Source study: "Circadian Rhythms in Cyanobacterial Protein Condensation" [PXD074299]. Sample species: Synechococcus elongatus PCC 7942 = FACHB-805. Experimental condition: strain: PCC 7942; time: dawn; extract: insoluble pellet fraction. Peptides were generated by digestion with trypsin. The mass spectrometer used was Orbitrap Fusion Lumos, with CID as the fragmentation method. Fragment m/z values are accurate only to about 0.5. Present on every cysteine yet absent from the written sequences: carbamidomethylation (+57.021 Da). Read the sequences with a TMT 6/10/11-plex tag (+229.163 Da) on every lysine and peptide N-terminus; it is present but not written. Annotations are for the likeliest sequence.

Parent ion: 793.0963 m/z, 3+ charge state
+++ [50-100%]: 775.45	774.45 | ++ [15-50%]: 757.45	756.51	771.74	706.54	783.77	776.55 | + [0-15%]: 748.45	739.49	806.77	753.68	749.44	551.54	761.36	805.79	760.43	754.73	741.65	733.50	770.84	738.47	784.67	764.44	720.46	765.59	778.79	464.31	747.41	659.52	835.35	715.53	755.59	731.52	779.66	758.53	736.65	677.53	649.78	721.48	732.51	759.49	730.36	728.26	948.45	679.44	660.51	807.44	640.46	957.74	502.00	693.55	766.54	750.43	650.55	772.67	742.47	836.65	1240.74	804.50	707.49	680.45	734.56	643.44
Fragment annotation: 464.31 is y3 | 835.35 is y6 | 948.45 is y7 | 733.50 is b5 | 551.54 is b9++ | 706.54 is b12-H2O++ or y5 | 734.56 is b5 isotope
Putative peptide: TFLAAVVAVQSLLENQCER
P(correct): 90%
Not ruled out: n/a
Mods: only the fixed ones
Monoisotopic mass: 2376.2674 Da
Intensity explained: 9%
Protein match: PhoH-like protein (Synpcc7942_1775, Q31MB4)
Protein positions: 140-158